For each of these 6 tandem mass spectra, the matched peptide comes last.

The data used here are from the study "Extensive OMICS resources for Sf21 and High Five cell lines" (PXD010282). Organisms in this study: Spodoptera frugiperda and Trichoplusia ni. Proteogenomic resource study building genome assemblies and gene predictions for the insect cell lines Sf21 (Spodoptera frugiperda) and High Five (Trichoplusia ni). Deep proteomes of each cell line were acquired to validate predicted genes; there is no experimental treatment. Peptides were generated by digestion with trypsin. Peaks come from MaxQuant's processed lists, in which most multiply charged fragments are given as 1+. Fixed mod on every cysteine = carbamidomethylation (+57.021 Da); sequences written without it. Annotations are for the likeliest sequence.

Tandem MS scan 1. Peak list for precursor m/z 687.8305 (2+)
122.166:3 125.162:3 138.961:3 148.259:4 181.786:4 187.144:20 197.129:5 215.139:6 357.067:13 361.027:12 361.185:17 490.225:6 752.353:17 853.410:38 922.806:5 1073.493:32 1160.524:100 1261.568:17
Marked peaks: {"361.185": "y3", "490.225": "y4", "752.353": "y6", "853.410": "y7", "1073.493": "y9", "1160.524": "y10", "1261.568": "y11", "215.139": "b2", "197.129": "b2-H2O", "187.144": "a2"}
Top candidate: ITSGYTYVEGER
Match confidence: near certain
Elemental formula: C60H91N15O22 | Explained intensity: 84% | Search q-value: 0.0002

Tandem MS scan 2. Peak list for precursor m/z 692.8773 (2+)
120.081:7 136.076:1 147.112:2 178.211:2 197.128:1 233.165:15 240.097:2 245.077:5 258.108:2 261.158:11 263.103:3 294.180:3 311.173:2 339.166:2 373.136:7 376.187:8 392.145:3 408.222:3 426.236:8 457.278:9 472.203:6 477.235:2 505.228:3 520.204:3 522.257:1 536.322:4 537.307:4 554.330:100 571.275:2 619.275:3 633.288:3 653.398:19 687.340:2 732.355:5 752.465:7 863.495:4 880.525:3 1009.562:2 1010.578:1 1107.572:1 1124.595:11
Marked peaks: {"147.112": "y1", "457.278": "y4", "554.330": "y5", "653.398": "y6", "752.465": "y7", "880.525": "y8", "1009.562": "y9", "261.158": "b2", "376.187": "b3", "505.228": "b4", "633.288": "b5", "732.355": "b6", "1124.595": "b10", "537.307": "y5-NH3", "863.495": "y8-NH3", "1107.572": "b10-NH3", "233.165": "a2", "477.235": "a4", "197.128": "internal VP", "240.097": "internal EQ-H2O", "245.077": "internal DE", "258.108": "internal EQ", "263.103": "internal FD", "294.180": "internal VPP", "311.173": "internal PVN", "373.136": "internal DEQ", "392.145": "internal FDE", "408.222": "internal PPVN", "472.203": "internal DEQV", "520.204": "internal FDEQ", "120.081": "Imm-F"}
Top candidate: LFDEQVVPPVNK
Match confidence: near certain
Elemental formula: C64H101N15O19 | Explained intensity: 91% | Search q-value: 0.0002

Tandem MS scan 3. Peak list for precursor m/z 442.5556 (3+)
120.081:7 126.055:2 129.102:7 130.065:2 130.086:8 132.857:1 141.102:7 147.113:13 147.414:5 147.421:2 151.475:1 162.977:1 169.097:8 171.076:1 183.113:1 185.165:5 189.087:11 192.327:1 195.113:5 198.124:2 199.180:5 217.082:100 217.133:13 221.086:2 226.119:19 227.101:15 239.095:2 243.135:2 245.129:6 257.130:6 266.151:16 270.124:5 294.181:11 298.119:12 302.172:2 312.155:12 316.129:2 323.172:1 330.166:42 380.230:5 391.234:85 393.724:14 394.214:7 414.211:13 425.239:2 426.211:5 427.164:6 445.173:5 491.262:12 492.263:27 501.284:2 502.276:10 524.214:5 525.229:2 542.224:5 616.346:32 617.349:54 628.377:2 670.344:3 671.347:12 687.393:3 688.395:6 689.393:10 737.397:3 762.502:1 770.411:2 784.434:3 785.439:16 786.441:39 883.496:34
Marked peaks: {"147.113": "y1", "294.181": "y2", "391.234": "y3", "616.346": "y5", "784.434": "y7", "316.129": "b2", "445.173": "b3", "542.224": "b4", "129.102": "y1-H2O", "130.086": "y1-NH3", "501.284": "y4-H2O", "298.119": "b2-H2O", "427.164": "b3-H2O", "524.214": "b4-H2O", "266.151": "internal PPA", "323.172": "internal PQP", "491.262": "internal PPAPQ", "120.081": "Imm-F"}
Top candidate: EWEPPAPQPFK
Match confidence: near certain
Elemental formula: C64H88N14O17 | Explained intensity: 30% | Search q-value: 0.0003

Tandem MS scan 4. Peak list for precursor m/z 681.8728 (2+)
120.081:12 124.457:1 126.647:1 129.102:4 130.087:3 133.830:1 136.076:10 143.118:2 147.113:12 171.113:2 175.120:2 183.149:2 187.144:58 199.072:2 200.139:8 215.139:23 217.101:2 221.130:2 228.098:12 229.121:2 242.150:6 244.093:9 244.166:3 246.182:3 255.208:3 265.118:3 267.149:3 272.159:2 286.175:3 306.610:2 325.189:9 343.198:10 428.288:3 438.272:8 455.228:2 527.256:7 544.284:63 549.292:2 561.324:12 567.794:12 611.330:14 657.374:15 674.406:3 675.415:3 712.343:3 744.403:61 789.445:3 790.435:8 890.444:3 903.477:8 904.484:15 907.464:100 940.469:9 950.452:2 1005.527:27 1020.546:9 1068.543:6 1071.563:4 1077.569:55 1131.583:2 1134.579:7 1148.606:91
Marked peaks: {"175.120": "y1", "544.284": "y5", "657.374": "y6", "744.403": "y7", "907.464": "y8", "1020.546": "y9", "1077.569": "y10", "1148.606": "y11", "215.139": "b2", "286.175": "b3", "343.198": "b4", "527.256": "y5-NH3", "890.444": "y8-NH3", "1131.583": "y11-NH3", "325.189": "b4-H2O", "438.272": "b5-H2O", "187.144": "a2", "143.118": "internal GL-CO", "171.113": "internal GL", "242.150": "internal IAG", "136.076": "Imm-Y"}
Top candidate: TIAGLYSLPSANR
Match confidence: near certain
Elemental formula: C60H99N17O19 | Explained intensity: 69% | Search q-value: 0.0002

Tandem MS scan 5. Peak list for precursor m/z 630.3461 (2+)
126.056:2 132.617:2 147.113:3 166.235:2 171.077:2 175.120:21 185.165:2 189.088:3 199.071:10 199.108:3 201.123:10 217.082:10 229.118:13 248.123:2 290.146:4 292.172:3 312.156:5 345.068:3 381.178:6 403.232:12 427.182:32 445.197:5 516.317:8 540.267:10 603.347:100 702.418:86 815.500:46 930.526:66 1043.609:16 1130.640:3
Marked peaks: {"175.120": "y1", "290.146": "y2", "403.232": "y3", "516.317": "y4", "603.347": "y5", "702.418": "y6", "815.500": "y7", "930.526": "y8", "1043.609": "y9", "1130.640": "y10", "217.082": "b2", "445.197": "b4", "199.071": "b2-H2O", "312.156": "b3-H2O", "427.182": "b4-H2O", "540.267": "b5-H2O", "189.088": "a2", "201.123": "internal SL", "229.118": "internal LD"}
Top candidate: ESLDLVSLIDR
Match confidence: near certain
Elemental formula: C54H94N14O20 | Explained intensity: 94% | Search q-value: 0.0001

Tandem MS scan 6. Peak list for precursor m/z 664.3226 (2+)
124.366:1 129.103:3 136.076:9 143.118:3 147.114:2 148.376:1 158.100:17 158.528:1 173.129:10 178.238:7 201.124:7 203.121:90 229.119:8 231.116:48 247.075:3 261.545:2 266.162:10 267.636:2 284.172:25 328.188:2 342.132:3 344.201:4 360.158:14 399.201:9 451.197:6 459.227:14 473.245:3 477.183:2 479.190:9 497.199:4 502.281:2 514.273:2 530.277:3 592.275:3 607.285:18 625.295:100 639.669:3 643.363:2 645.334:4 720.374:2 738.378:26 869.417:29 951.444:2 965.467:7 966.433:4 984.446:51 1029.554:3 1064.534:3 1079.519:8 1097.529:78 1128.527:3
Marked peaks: {"147.114": "y1", "284.172": "y2", "399.201": "y3", "625.295": "y5", "738.378": "y6", "869.417": "y7", "984.446": "y8", "1097.529": "y9", "231.116": "b2", "344.201": "b3", "459.227": "b4", "129.103": "y1-H2O", "266.162": "y2-H2O", "607.285": "y5-H2O", "720.374": "y6-H2O", "966.433": "y8-H2O", "1079.519": "y9-H2O", "203.121": "a2", "201.124": "internal LD-CO", "229.119": "internal LD", "247.075": "internal DM", "328.188": "internal VLD", "342.132": "internal PED", "360.158": "internal LDM", "473.245": "internal LDML", "479.190": "internal PEDH"}
Top candidate: MVLDMLPEDHK
Match confidence: near certain
Elemental formula: C57H94N14O18S2 | Explained intensity: 85% | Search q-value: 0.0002